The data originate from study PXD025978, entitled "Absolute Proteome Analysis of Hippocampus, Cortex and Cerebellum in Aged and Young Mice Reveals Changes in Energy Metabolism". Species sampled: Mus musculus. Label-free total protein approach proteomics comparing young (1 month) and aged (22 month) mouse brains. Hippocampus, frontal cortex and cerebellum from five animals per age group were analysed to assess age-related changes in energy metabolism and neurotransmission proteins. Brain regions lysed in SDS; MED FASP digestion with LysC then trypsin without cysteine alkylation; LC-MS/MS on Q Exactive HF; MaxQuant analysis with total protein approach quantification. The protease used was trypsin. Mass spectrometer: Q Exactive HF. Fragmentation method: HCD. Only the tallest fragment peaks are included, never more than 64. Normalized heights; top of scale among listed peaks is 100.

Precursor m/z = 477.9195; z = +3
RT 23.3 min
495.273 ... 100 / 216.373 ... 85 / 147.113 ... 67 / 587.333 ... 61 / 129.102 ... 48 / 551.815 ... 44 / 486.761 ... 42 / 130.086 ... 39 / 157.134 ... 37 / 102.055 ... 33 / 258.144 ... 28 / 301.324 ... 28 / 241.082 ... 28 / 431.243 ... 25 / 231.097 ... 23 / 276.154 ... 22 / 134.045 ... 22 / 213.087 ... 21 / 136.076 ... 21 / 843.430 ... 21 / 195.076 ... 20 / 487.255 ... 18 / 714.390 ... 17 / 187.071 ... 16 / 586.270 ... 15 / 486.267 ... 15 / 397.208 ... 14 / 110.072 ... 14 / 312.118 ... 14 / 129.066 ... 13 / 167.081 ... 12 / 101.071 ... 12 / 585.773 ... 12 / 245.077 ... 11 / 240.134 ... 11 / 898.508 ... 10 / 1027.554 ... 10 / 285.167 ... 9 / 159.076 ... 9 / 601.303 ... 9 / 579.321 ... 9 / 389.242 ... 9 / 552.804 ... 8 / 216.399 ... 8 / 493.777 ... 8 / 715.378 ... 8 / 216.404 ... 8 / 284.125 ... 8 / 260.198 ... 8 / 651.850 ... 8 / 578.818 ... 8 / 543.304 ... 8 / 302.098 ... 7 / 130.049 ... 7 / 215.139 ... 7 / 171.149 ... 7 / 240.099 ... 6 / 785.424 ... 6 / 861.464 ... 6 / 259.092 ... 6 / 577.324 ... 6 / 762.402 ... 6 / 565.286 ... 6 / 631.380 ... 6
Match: EEAIQRQSTLEK
Confidence: 99%
Competing matches: none close
PTMs: none | Elemental formula: C59H102N18O23 | Error: +0.1 ppm | Taxon: Mus musculus | Measured neutral mass: 1430.737 Da | Order taken from the database: R6-Q7, S8-T9
Assignments:
* 101.071 = imm(Q)
* 102.055 = a1
* 129.102 = y1-H2O
* 130.086 = y1-NH3
* 147.113 = y1
* 215.139 = internal-TL
* 231.097 = a2
* 241.082 = b2-H2O
* 258.144 = y2-H2O
* 259.092 = b2
* 276.154 = y2
* 285.167 = internal-QR
* 312.118 = b3-H2O
* 389.242 = y3
* 431.243 = y7(2+)
* 486.267 = y8-H2O(2+)
* 486.761 = y8-NH3(2+)
* 495.273 = y8(2+)
* 543.304 = y9-NH3(2+)
* 551.815 = y9(2+)
* 577.324 = y5
* 578.818 = y10-NH3(2+)
* 579.321 = y10-NH3(2+)+i
* 587.333 = y10(2+)
* 651.850 = y11(2+)